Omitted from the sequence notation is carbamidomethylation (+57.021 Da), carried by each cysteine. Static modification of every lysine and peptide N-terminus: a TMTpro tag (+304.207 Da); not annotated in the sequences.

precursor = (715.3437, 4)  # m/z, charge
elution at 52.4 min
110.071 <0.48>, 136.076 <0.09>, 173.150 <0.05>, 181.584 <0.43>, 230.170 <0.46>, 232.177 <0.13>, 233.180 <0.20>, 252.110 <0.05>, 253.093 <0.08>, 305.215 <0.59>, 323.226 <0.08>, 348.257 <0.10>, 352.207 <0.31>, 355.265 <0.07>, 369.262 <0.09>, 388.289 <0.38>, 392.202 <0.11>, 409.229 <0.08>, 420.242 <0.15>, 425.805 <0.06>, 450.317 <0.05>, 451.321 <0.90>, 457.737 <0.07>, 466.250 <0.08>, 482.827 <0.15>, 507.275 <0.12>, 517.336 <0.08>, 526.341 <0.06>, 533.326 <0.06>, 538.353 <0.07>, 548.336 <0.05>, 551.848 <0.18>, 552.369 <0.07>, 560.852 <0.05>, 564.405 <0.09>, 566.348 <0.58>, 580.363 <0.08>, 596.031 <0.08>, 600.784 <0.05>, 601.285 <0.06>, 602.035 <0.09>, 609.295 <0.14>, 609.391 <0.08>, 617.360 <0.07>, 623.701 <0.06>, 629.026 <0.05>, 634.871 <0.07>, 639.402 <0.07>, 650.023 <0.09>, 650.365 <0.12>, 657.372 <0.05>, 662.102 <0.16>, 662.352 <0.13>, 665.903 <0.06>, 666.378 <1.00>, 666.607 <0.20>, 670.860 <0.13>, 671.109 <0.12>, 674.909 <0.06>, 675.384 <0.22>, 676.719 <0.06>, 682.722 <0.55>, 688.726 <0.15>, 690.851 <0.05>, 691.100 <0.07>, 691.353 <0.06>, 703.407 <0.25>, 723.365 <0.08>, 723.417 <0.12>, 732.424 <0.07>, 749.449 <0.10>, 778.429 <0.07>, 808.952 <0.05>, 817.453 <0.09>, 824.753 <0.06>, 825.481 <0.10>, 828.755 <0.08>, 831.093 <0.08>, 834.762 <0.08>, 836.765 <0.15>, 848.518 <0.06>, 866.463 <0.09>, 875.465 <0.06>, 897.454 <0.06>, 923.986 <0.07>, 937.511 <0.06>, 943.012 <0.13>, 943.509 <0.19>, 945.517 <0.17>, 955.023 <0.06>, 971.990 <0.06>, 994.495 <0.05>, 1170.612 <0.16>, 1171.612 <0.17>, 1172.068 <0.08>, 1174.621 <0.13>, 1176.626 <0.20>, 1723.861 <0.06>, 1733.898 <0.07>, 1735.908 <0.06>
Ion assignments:
y1: 451.321
y2: 566.348
y3: 703.407
y3(2+): 352.207
y4: 817.453
y4(2+): 409.229
y5(2+): 466.250
y8(2+): 609.295
b1(2+): 369.262
b2(2+): 425.805
b3(2+): 482.827
y2-H2O: 548.336
y5-NH3(2+): 457.737
y8-NH3(2+): 600.784
b4-H3PO4(2+): 517.336
b6-H3PO4(2+): 650.365
parent-H3PO4(4+): 690.851
imm. H: 110.071
tag ion: 305.215
y8-NH3(2+)+i: 601.285
parent-H3PO4(4+)+i: 691.100
parent-H3PO4(4+)+2i: 691.353
What it could be:
  KLNS[Phospho]S[Phospho]VEDGNDNNHDK (confident, 99%)
Mods: phosphorylation on S4 and phosphorylation on S5
Precursor error: -0.3 ppm
Explained intensity: 31%
Cleavages seen: 9 of 15
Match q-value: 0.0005
Organism: Plasmodium falciparum
Order not fixed by the main ion series: S4-D8, G9-D11

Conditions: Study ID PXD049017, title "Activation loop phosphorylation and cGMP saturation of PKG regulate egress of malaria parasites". This one is from Plasmodium falciparum 3D7. Conditions of this sample: strain: 3D7; material: schizonts; treatment: compound 2 for 2 h then washout for 15 min; extract: phosphopeptides (SMOAC TiO2 and Fe-NTA), high pH reversed-phase fraction; tmt mix: PKG-GFP control, pkg T695A and pkg T695E lines (rapamycin treated), 3 biological x 2 technical replicates; fraction: 4. Digestion enzyme: trypsin. Precursors were fragmented using HCD; instrument: Orbitrap Eclipse.